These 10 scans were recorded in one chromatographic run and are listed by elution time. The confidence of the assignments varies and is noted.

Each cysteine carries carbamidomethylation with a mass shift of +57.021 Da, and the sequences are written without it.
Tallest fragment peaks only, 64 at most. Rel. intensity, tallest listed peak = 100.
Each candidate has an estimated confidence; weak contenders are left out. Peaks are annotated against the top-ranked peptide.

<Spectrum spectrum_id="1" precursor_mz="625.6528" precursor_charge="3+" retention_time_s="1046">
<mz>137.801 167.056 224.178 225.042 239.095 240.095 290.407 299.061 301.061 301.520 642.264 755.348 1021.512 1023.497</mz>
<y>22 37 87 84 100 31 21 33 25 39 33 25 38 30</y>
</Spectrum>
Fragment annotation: {"y11": 1021.51, "b7": 642.26, "b8": 755.35}
Proposed peptide: TM(+15.99)GHAGAIVSGSSGTAQAKK - tentative, 60%

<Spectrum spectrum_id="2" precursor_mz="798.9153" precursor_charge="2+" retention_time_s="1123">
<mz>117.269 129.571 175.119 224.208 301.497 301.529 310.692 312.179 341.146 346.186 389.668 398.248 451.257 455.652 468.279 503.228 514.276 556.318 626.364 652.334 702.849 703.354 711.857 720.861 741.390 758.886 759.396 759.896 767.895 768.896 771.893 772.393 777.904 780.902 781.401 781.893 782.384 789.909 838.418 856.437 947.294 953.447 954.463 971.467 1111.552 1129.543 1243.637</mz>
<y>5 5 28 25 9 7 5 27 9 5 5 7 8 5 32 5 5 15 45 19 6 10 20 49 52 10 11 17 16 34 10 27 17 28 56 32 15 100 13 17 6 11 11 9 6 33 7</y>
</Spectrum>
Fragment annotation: {"y1": 175.12, "y2": 312.18, "y3": 468.28, "y7": 856.44, "y8": 971.47, "b4": 398.25, "b6": 626.36, "b7": 741.39, "b11": 1129.54, "b13++": 711.86, "y3-NH3": 451.26, "y7-H2O": 838.42, "y8-H2O": 953.45, "b11-H2O": 1111.55, "b13-H2O++": 702.85, "b13-NH3++": 703.35, "precursor-H2O++": 789.91}
Proposed peptide: LAGRLDDTTADRHR - good, 90%
Mass error: +2.0 ppm
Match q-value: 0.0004

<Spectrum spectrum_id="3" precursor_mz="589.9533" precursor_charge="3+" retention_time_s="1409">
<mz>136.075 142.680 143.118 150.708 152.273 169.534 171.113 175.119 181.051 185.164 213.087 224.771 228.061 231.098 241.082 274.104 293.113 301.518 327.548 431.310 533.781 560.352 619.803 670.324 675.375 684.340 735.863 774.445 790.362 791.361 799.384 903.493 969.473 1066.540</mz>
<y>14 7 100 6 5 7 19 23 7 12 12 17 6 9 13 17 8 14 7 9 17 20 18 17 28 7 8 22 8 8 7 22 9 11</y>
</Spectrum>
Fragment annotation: {"y1": 175.12, "y3": 431.31, "y4": 560.35, "y5": 675.38, "y6": 774.45, "y7": 903.49, "y8": 1066.54, "y8++": 533.78, "y10++": 619.80, "y11++": 670.32, "y13++": 799.38, "b2": 171.11, "y13-H2O++": 790.36, "a2": 143.12, "int. ET-H2O": 213.09, "int. ET": 231.10, "int. TGD": 274.10, "int. YE": 293.11, "imm Y": 136.08}
Proposed peptide: GIEETGDYEVDEKKR - firm, 99%
Mass error: +3.3 ppm
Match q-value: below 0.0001

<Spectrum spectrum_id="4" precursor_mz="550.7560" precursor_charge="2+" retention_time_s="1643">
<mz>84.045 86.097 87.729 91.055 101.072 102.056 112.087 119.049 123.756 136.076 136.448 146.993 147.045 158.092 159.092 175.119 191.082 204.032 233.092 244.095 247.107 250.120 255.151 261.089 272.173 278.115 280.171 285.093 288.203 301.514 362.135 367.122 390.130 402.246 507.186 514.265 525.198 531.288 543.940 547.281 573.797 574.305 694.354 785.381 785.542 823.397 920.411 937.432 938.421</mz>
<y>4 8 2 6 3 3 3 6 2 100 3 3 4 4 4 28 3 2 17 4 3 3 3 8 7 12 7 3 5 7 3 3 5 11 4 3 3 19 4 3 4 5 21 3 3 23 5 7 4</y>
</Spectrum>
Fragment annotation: {"y1": 175.12, "y2": 288.20, "y3": 402.25, "y4": 531.29, "y5": 694.35, "y6": 823.40, "y7": 937.43, "b2": 278.12, "y1-NH3": 158.09, "y4-NH3": 514.27, "y7-NH3": 920.41, "b2-NH3": 261.09, "b3-NH3": 390.13, "a2": 250.12, "int. NE": 244.10, "imm E-H2O": 84.05, "imm L/I": 86.10, "imm E": 102.06, "imm R-NH3": 112.09, "imm Y": 136.08}
Proposed peptide: YNEYENLR - firm, 99%
Mass error: +3.6 ppm
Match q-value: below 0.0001

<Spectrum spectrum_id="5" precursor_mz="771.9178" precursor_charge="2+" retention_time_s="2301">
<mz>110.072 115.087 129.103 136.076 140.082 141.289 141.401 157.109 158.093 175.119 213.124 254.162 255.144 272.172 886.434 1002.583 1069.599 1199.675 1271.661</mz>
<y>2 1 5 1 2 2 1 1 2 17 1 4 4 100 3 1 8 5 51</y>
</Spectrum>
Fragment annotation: {"y1": 175.12, "y2": 272.17, "b13": 1271.66, "y1-H2O": 157.11, "y1-NH3": 158.09, "y2-H2O": 254.16, "y2-NH3": 255.14}
Proposed peptide: SDGVTVAVLTGRDPR - tentative, 60%

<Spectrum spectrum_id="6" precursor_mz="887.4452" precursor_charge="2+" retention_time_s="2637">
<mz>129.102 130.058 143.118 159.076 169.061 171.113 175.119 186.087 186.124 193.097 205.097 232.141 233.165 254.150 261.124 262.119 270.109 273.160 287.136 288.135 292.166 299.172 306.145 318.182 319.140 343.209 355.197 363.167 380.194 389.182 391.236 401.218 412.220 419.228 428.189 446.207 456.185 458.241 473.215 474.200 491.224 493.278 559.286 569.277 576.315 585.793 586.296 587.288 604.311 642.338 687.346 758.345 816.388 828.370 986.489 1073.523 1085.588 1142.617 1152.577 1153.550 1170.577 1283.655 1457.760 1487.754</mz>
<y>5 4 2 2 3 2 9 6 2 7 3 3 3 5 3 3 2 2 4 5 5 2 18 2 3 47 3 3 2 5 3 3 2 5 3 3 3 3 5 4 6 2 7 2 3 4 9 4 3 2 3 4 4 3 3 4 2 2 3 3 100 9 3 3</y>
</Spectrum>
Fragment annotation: {"y1": 175.12, "y3": 343.21, "y4": 458.24, "y5": 559.29, "y6": 687.35, "y7": 816.39, "y9": 986.49, "y10": 1073.52, "y11": 1170.58, "y11++": 585.79, "y12": 1283.66, "y12++": 642.34, "y14": 1487.75, "b2": 186.09, "b3": 287.14, "b5": 491.22, "b6": 604.31, "y11-H2O": 1152.58, "y11-NH3": 1153.55, "b2-NH3": 169.06, "b3-NH3": 270.11, "b5-H2O": 473.22, "b5-NH3": 474.20, "b6-H2O": 586.30, "b6-NH3": 587.29, "a6": 576.32, "int. GI-CO": 143.12, "int. TG": 159.08, "int. GI": 171.11, "int. GF": 205.10, "int. TGF-H2O": 288.14, "int. TGF": 306.15, "int. GFI": 318.18, "int. IPSG": 355.20, "int. TGFI": 419.23}
Proposed peptide: GQTGFIPSGIEQTDPAR - firm, 99%
Mass error: +3.7 ppm
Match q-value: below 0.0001

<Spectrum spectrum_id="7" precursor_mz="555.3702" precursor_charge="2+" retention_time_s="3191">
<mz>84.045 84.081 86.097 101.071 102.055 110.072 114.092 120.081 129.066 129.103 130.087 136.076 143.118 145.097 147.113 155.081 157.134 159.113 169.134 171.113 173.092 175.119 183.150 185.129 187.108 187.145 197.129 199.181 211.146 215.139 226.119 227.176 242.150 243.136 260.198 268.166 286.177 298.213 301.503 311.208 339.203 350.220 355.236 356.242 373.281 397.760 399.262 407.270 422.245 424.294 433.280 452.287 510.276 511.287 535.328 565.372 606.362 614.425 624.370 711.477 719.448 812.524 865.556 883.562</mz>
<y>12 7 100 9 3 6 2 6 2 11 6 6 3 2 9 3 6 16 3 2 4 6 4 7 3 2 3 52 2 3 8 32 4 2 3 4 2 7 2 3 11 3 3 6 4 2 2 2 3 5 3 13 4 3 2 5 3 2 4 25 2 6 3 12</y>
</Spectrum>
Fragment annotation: {"y1": 147.11, "y2": 260.20, "y3": 373.28, "y6": 614.43, "y7": 711.48, "y7++": 356.24, "y8": 812.52, "y9": 883.56, "b2": 227.18, "b3": 298.21, "b4": 399.26, "b7": 624.37, "y1-H2O": 129.10, "y1-NH3": 130.09, "y8-H2O++": 397.76, "y9-H2O": 865.56, "y9-H2O++": 433.28, "b6-H2O": 535.33, "b7-H2O": 606.36, "b8-H2O": 719.45, "a2": 199.18, "int. GA-CO": 101.07, "int. GA": 129.07, "int. AT-CO": 145.10, "int. PG": 155.08, "int. LA-CO": 157.13, "int. AT": 173.09, "int. LA": 185.13, "int. PGA": 226.12, "int. GAL": 242.15, "int. LAT-H2O": 268.17, "int. LAT": 286.18, "int. PGAL": 339.20, "int. GALL": 355.24, "int. PGALL": 452.29, "int. PGALLI": 565.37, "imm K-NH3": 84.08, "imm L/I": 86.10}
Proposed peptide: ILATPGALLIK - firm, 99%
Mass error: +3.5 ppm
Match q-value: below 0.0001

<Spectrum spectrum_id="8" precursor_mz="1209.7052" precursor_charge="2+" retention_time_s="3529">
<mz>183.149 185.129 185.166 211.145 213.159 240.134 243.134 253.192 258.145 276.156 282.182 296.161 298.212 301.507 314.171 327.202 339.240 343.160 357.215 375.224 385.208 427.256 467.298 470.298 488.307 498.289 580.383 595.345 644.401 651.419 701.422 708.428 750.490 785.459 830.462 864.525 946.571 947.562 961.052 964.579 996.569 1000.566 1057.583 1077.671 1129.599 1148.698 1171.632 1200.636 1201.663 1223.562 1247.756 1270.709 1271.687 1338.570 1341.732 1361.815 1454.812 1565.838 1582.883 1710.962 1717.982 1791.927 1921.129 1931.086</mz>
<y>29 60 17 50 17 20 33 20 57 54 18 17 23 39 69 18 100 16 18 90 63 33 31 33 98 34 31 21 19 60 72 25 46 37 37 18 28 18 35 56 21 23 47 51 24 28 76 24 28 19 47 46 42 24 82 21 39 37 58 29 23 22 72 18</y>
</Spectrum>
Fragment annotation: {"y2": 276.16, "y3": 375.22, "y4": 488.31, "y6": 644.40, "y7": 701.42, "y8": 830.46, "y10": 1000.57, "y11": 1057.58, "y12": 1171.63, "y13": 1270.71, "y14": 1341.73, "y15": 1454.81, "y16": 1582.88, "y17": 1710.96, "y19": 1921.13, "y19++": 961.05, "y20++": 996.57, "b2": 185.13, "b3": 298.21, "b4": 427.26, "b5": 498.29, "b6": 595.35, "b7": 708.43, "b9": 964.58, "b10": 1077.67, "b11": 1148.70, "b12": 1247.76, "b13": 1361.82, "b17": 1717.98, "b20": 1931.09, "y2-H2O": 258.15, "y3-H2O": 357.22, "y4-H2O": 470.30, "y16-NH3": 1565.84, "b9-H2O": 946.57, "b9-NH3": 947.56, "int. PL-CO": 183.15, "int. VI-CO": 185.17, "int. PL": 211.15, "int. VI": 213.16, "int. LE": 243.13, "int. APL": 282.18, "int. ALE-H2O": 296.16, "int. ALE": 314.17, "int. GGVI": 327.20, "int. PLK": 339.24, "int. EGGV": 343.16, "int. ALEA": 385.21, "int. PLKQ": 467.30, "int. PLKQI": 580.38, "int. PLKQIA": 651.42}
Proposed peptide: LALEAPLKQIAVNGGLEGGVIVEK - firm, 99%
Mass error: +2.7 ppm
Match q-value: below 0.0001

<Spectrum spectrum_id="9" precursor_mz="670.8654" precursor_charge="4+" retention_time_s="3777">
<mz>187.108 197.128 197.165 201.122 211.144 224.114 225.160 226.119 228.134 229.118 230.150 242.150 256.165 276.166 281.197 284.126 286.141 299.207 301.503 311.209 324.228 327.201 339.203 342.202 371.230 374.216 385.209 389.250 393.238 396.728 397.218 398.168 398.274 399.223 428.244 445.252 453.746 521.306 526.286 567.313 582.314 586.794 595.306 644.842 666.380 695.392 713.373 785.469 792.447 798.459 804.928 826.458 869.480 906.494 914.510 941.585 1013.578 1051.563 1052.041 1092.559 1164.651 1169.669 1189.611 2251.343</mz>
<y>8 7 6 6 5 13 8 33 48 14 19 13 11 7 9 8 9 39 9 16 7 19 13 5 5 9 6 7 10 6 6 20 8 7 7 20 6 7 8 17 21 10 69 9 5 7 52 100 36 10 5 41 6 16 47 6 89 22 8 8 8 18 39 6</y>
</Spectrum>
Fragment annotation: {"y3": 374.22, "y4": 445.25, "y5": 582.31, "y6": 695.39, "y7": 792.45, "y7++": 396.73, "y8": 906.49, "y8++": 453.75, "y10": 1092.56, "y11": 1189.61, "y11++": 595.31, "y12++": 644.84, "b5": 713.37, "b6": 826.46, "b9": 1051.56, "b9++": 526.29, "b10": 1164.65, "y11-NH3++": 586.79, "b4-NH3": 567.31, "a6": 798.46, "int. PAG": 226.12, "int. AGL": 242.15, "int. PGE": 284.13, "int. IPAG": 339.20, "int. LLD": 342.20, "int. PGEN": 398.17, "int. GLLD": 399.22}
Proposed peptide: QRLWEIPAGLLDVPGENPLHAAQR - firm, 99%
Mass error: +3.0 ppm
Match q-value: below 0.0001

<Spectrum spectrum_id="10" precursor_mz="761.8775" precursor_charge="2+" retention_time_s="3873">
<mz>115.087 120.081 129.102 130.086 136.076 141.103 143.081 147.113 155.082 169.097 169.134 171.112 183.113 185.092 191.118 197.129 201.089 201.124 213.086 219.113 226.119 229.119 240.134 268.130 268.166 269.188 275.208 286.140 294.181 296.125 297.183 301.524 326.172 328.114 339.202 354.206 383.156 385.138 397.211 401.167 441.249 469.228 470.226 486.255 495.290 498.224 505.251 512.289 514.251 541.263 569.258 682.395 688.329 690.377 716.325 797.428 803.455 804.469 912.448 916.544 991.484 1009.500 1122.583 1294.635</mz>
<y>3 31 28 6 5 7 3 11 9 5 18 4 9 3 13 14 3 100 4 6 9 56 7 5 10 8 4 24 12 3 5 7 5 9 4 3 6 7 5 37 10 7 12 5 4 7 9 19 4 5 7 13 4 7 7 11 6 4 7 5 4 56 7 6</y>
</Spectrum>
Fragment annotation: {"y1": 147.11, "y2": 294.18, "y3": 441.25, "y4": 512.29, "y6": 682.40, "y8": 912.45, "y9": 1009.50, "y9++": 505.25, "y10": 1122.58, "y12": 1294.64, "b2": 229.12, "b3": 286.14, "b4": 401.17, "b5": 514.25, "y1-H2O": 129.10, "y1-NH3": 130.09, "y9-H2O": 991.48, "b3-H2O": 268.13, "b4-H2O": 383.16, "a2": 201.12, "a5": 486.26, "int. LG": 171.11, "int. PD-CO": 185.09, "int. AF-CO": 191.12, "int. PD": 213.09, "int. AF": 219.11, "int. DLP": 326.17, "int. PDD": 328.11, "int. PDDG": 385.14, "int. PDDGI": 498.22, "int. PDDGIA": 569.26, "imm F": 120.08}
Proposed peptide: DLGDLPDDGIAFFK - firm, 99%
Mass error: +3.5 ppm
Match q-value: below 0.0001

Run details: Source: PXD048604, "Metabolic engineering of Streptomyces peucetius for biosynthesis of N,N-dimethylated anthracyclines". Sample from Streptomyces peucetius subsp. caesius. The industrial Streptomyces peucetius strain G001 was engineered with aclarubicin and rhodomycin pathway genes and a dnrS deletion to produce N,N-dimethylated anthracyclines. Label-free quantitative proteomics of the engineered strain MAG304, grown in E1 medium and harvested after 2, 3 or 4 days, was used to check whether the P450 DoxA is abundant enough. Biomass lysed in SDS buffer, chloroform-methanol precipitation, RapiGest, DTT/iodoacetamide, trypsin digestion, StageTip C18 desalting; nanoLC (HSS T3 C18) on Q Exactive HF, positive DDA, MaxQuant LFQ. Digested with trypsin. Fragmentation by HCD; spectra measured on Q Exactive HF.